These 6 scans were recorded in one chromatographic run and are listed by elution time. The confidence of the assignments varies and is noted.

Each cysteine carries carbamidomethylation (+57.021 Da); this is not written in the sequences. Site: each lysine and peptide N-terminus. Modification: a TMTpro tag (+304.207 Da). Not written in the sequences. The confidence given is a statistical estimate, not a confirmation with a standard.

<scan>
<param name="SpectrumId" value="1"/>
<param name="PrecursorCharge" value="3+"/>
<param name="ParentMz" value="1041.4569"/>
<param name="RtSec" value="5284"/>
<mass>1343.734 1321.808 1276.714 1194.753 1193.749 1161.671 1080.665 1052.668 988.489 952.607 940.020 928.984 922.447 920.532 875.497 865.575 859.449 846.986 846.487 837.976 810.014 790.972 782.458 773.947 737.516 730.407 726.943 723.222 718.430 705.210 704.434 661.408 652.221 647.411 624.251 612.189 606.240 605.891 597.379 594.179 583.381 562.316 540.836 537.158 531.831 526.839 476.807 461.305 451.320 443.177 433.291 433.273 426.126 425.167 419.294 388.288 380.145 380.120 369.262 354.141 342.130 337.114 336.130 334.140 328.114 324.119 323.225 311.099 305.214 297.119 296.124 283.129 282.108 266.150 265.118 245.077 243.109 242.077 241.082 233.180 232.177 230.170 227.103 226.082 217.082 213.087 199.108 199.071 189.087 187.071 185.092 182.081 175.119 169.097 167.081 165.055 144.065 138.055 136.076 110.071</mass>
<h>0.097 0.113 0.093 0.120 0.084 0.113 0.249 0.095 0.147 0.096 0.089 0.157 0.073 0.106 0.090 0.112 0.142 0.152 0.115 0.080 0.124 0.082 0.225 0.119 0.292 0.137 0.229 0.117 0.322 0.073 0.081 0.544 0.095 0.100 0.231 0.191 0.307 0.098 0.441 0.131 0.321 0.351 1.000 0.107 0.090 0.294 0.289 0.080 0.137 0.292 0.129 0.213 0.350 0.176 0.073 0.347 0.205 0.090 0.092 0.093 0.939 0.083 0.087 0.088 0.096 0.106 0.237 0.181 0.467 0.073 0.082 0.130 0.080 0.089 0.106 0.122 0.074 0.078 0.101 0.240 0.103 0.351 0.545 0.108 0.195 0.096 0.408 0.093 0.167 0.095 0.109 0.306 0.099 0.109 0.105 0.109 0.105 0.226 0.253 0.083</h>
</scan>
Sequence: KQSQIQNQQGEDS(+79.97)GS(+79.97)DPEDTY [98%]
Share of listed intensity explained: 45%
Protein's organism: Homo sapiens
Peak assignments: 182.081 is y1+ +Y, 283.129 is y2+ +T, 624.251 is y5+ +PED, 737.516 is b1+ +K, 369.262 is b1++, 865.575 is b2+ +Q, 433.291 is b2++, 952.607 is b3+ +S, 476.807 is b3++, 1080.665 is b4+ +Q, 540.836 is b4++, 1193.749 is b5+ +I, 597.379 is b5++, 1321.808 is b6+ +Q, 661.408 is b6++, 718.430 is b7++ +N, 782.458 is b8++ +Q, 846.487 is b9++ +Q, 265.118 is y2-H2O+, 380.145 is y3-H2O+, 606.240 is y5-H2O+, 531.831 is b4-H2O++, 773.947 is b8-NH3++, 837.976 is b9-NH3++, 1052.668 is a4+, 324.119 is DPE-H2O internal, 342.130 is DPE internal, 443.177 is PEDT internal, 136.076 is immonium Y, 305.214 is tag ion, 846.986 is b9++ isotope, 1194.753 is b5+ isotope

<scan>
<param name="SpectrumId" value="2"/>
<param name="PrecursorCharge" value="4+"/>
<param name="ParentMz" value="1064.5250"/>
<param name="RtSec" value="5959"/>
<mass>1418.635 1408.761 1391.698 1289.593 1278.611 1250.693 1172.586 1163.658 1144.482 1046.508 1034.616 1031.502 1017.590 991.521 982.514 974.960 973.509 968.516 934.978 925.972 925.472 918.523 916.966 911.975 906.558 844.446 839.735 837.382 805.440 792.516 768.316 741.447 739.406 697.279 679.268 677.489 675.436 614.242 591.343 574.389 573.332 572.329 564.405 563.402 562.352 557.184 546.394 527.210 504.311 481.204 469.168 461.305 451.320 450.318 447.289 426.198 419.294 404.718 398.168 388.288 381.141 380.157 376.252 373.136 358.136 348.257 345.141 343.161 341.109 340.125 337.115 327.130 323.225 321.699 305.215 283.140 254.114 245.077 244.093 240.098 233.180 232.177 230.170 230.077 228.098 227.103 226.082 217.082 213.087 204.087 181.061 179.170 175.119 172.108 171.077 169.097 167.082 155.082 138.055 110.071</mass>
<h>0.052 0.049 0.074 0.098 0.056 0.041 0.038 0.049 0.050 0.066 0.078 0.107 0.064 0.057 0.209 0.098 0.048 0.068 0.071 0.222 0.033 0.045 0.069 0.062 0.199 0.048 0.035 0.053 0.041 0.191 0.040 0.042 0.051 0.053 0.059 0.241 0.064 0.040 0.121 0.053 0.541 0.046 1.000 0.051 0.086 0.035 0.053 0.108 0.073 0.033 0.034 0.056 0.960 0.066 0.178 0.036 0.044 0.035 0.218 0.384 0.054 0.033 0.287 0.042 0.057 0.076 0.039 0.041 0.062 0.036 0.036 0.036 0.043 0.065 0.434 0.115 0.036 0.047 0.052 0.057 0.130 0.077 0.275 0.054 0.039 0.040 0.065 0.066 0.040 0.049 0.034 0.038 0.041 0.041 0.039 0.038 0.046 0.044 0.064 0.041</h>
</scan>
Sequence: AAGSPS(+79.97)SSDQDEKLPGQDESTAGTSEQNDILK [45%] / AAGS(+79.97)PSSSDQDEKLPGQDESTAGTSEQNDILK [25%] / AAGSPSS(+79.97)SDQDEKLPGQDESTAGTSEQNDILK [20%] / AAGSPSSS(+79.97)DQDEKLPGQDESTAGTSEQNDILK [10%]
Positional isomers that this scan does not fully resolve.
Protein's organism: Homo sapiens
Peak assignments, assuming the first: 451.320 is y1+ +K, 564.405 is y2+ +L, 677.489 is y3+ +I, 792.516 is y4+ +D, 906.558 is y5+ +N, 1034.616 is y6+ +Q, 1163.658 is y7+ +E, 1250.693 is y8+ +S, 1408.761 is y10+ +GT, 376.252 is b1+ +A, 447.289 is b2+ +A, 504.311 is b3+ +G, 591.343 is b4+ +S, 1144.482 is b9+, 974.960 is b13++, 1031.502 is b14++ +L, 546.394 is y2-H2O+, 1017.590 is y6-NH3+, 573.332 is b4-H2O+, 837.382 is b6-H2O+, 844.446 is b7-H3PO4+, 1046.508 is b9-H3PO4+, 1289.593 is b11-H3PO4+, 1418.635 is b12-H3PO4+, 925.972 is b13-H3PO4++, 982.514 is b14-H3PO4++, 348.257 is a1+, 419.294 is a2+, 155.082 is PG internal, 217.082 is ES internal, 230.077 is ND internal, 244.093 is DQ internal, 245.077 is DE internal, 283.140 is PGQ internal, 327.130 is SEQ-H2O internal, 343.161 is NDI internal, 345.141 is SEQ internal, 358.136 is QND internal, 373.136 is QDE internal, 398.168 is PGQD internal, 527.210 is PGQDE internal, 562.352 is EK internal, 614.242 is PGQDES internal, 675.436 is EKL internal, 805.440 is QDEK internal, 305.215 is tag ion

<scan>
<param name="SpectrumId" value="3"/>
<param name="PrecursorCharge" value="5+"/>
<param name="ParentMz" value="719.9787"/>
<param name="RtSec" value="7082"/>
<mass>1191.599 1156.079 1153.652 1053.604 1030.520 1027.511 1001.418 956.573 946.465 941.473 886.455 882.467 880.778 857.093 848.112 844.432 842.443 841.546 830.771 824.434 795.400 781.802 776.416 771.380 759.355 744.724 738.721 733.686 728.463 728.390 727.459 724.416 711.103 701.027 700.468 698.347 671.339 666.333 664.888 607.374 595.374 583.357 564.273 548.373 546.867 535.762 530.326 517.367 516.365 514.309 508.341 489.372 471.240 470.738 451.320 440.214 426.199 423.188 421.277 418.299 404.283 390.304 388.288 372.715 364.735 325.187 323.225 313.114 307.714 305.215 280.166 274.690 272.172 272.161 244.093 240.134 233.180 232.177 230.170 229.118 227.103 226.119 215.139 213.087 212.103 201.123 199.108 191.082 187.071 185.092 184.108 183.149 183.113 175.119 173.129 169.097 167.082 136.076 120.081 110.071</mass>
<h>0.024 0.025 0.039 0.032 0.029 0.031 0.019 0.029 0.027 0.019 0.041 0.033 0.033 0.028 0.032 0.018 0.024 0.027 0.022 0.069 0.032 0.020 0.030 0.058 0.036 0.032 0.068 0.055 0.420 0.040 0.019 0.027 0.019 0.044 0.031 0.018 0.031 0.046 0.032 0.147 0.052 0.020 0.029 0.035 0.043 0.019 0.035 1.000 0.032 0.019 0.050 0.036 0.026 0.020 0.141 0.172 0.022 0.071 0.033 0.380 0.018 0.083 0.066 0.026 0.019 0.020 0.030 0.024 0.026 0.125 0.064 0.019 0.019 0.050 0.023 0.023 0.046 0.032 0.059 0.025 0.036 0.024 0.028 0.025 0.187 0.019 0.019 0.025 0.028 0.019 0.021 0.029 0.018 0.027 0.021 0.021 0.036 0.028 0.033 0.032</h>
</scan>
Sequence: IVPNIDAGS(+79.97)IISDTERSDDGKESGK [40%] / IVPNIDAGSIIS(+79.97)DTERSDDGKESGK [25%] / IVPNIDAGSIISDTERS(+79.97)DDGKESGK [20%] / IVPNIDAGSIISDT(+79.97)ERSDDGKESGK [10%]
Positional isomers that this scan does not fully resolve.
Protein's organism: Homo sapiens
Peak assignments, assuming the first: 451.320 is y1+ +K, 508.341 is y2+ +G, 595.374 is y3+ +S, 724.416 is y4+ +E, 607.374 is y6++ +GK, 664.888 is y7++ +D, 744.724 is y15+++, 857.093 is y18+++ +GS(+79.97)I, 880.778 is y19+++ +A, 418.299 is b1+ +I, 517.367 is b2+ +V, 728.463 is b4+ +PN, 841.546 is b5+ +I, 956.573 is b6+ +D, 1153.652 is b9-H3PO4+, 390.304 is a1+, 489.372 is a2+, 700.468 is a4+, 173.129 is IS-CO internal, 183.113 is IS-H2O internal, 184.108 is PN-CO internal, 187.071 is DA internal, 201.123 is IS internal, 212.103 is PN internal, 229.118 is ID internal, 244.093 is DAG internal, 325.187 is PNI internal, 440.214 is PNID internal, 305.215 is tag ion

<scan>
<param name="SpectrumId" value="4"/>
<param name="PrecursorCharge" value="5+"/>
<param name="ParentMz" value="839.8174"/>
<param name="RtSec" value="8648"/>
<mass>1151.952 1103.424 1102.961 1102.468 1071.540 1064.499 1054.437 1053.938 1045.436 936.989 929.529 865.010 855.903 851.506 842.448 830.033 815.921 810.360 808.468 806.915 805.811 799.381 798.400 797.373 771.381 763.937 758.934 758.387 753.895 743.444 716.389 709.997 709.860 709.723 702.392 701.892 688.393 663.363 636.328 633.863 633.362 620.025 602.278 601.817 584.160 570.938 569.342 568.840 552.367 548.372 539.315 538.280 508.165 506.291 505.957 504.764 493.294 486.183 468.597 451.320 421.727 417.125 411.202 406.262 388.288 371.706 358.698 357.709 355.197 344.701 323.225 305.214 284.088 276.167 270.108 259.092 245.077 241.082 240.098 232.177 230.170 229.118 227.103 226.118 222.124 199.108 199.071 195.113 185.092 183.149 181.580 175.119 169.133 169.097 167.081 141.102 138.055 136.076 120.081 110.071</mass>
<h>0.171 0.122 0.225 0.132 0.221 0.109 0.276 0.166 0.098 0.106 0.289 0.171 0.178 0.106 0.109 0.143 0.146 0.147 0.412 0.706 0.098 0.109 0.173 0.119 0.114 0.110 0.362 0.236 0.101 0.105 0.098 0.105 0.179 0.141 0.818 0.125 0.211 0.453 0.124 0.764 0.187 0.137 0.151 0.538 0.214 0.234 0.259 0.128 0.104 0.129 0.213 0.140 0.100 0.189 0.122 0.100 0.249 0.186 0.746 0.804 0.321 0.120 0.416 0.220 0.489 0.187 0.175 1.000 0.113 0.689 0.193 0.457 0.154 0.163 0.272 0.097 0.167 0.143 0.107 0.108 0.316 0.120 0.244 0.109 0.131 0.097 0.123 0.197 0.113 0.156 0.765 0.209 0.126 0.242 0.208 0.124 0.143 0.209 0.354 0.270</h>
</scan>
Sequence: GIKDDEHIVLEPGDLFPPFS(+79.97)PPPS(+79.97)PRGEVER [90%]
Share of listed intensity explained: 34%
Protein's organism: Homo sapiens
Peak assignments: 175.119 is y1+ +R, 842.448 is y7+, 421.727 is y7++, 602.278 is y10++ +PPS(+79.97), 569.342 is b5++, 633.863 is b6++ +E, 702.392 is b7++ +H, 468.597 is b7+++, 758.934 is b8++ +I, 506.291 is b8+++, 808.468 is b9++ +V, 539.315 is b9+++, 865.010 is b10++ +L, 929.529 is b11++ +E, 620.025 is b11+++, 709.723 is b14+++ +PGD, 504.764 is y9-H3PO4++, 601.817 is y11-H3PO4++, 855.903 is y15-H3PO4++, 270.108 is PGD internal, 663.363 is KDD internal, 110.071 is immonium H, 120.081 is immonium F, 305.214 is tag ion

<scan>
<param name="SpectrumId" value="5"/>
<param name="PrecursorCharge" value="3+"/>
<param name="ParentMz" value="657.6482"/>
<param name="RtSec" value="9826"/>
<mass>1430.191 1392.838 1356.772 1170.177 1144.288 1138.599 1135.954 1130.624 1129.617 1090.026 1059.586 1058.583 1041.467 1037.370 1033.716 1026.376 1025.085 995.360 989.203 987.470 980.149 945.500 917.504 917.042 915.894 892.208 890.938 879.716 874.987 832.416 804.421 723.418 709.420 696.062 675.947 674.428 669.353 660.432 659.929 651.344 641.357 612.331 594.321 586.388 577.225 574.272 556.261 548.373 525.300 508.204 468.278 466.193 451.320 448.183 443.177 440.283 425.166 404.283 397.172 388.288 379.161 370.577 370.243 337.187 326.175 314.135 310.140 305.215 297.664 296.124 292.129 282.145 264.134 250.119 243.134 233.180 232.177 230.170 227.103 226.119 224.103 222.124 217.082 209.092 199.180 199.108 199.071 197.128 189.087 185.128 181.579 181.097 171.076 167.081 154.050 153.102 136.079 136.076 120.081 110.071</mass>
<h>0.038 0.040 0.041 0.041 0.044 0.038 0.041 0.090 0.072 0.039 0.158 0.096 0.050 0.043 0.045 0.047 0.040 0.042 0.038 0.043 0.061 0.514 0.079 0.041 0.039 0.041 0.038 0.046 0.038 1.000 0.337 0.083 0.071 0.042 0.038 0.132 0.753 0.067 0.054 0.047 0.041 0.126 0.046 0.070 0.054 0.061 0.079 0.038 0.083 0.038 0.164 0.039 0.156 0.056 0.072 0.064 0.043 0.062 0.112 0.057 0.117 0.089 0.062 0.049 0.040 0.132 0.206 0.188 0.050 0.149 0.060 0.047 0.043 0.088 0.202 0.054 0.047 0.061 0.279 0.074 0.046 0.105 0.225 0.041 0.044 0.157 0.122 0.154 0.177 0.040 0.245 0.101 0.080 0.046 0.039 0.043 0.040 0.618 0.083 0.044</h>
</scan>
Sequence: YGSGYLLAST(+79.97)PESEL [70%] / YGSGYLLAS(+79.97)TPESEL [25%]
Positional isomers that this scan does not fully resolve.
Protein's organism: Homo sapiens
Peak assignments, assuming the first: 574.272 is y5+, 468.278 is b1+ +Y, 525.300 is b2+ +G, 612.331 is b3+ +S, 669.353 is b4+ +G, 832.416 is b5+ +Y, 945.500 is b6+ +L, 1058.583 is b7+ +L, 1129.617 is b8+ +A, 243.134 is y2-H2O+, 556.261 is y5-H2O+, 594.321 is b3-H2O+, 651.344 is b4-H2O+, 440.283 is a1+, 641.357 is a4+, 804.421 is a5+, 917.504 is a6+, 296.124 is PES-H2O internal, 314.135 is PES internal, 443.177 is PESE internal, 136.076 is immonium Y, 305.215 is tag ion, 1130.624 is b8+ isotope

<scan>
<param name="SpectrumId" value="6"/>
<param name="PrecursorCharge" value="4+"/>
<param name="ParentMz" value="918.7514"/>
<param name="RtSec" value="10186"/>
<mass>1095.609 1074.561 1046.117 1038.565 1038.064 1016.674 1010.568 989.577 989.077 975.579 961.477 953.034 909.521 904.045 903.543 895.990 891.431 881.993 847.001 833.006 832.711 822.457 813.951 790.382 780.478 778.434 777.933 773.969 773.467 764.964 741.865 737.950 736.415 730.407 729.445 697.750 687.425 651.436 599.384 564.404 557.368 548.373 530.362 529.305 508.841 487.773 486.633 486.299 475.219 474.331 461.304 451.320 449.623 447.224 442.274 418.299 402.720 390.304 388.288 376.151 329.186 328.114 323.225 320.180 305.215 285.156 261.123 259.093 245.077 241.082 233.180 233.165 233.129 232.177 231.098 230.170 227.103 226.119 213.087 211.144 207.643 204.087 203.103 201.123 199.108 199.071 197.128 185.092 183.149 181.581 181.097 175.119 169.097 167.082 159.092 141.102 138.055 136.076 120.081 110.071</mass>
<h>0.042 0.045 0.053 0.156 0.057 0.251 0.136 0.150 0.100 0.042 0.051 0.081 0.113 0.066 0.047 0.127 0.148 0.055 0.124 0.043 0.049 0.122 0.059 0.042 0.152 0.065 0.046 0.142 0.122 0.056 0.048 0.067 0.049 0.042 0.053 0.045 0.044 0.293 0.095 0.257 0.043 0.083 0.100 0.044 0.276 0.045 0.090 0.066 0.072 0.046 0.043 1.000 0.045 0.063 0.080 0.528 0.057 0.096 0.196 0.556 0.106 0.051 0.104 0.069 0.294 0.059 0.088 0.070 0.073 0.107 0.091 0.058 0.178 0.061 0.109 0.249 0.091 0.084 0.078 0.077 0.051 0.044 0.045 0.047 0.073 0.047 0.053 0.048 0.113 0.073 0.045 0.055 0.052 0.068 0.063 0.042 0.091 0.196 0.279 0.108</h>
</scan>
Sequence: LPKS(+79.97)PPYTAFLGNLPYDVTEESIK [99%]
Share of listed intensity explained: 64%
Protein's organism: Homo sapiens
Peak assignments: 451.320 is y1+ +K, 564.404 is y2+ +I, 651.436 is y3+ +S, 780.478 is y4+ +E, 909.521 is y5+ +E, 1010.568 is y6+ +T, 418.299 is b1+ +L, 474.331 is b3++ +PK, 736.415 is b7++, 822.457 is b9++ +TA, 895.990 is b10++ +F, 1038.064 is b13++ +LGN, 1016.674 is b4-H3PO4+, 508.841 is b4-H3PO4++, 557.368 is b5-H3PO4++, 687.425 is b7-H3PO4++, 737.950 is b8-H3PO4++, 777.933 is b8-H2O++, 773.467 is b9-H3PO4++, 847.001 is b10-H3PO4++, 903.543 is b11-H3PO4++, 989.077 is b13-H3PO4++, 390.304 is a1+, 183.149 is LP-CO internal, 201.123 is VT internal, 203.103 is TE-CO internal, 211.144 is LP internal, 213.087 is TE-H2O internal, 231.098 is TE internal, 233.129 is PY-CO internal, 241.082 is EE-H2O internal, 259.093 is EE internal, 261.123 is PY internal, 285.156 is LGN internal, 376.151 is PYD internal, 475.219 is PYDV internal, 530.362 is PK internal, 120.081 is immonium F, 136.076 is immonium Y, 305.215 is tag ion, 773.969 is b9-H3PO4++ isotope, 778.434 is b8-H2O++ isotope, 904.045 is b11-H3PO4++ isotope, 989.577 is b13-H3PO4++ isotope

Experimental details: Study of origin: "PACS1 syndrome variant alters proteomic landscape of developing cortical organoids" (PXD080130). The sample derives from Homo sapiens. Experimental condition: material: cortical organoids. The proteins underwent trypsin digestion. Instrument: Orbitrap Fusion Lumos, HCD.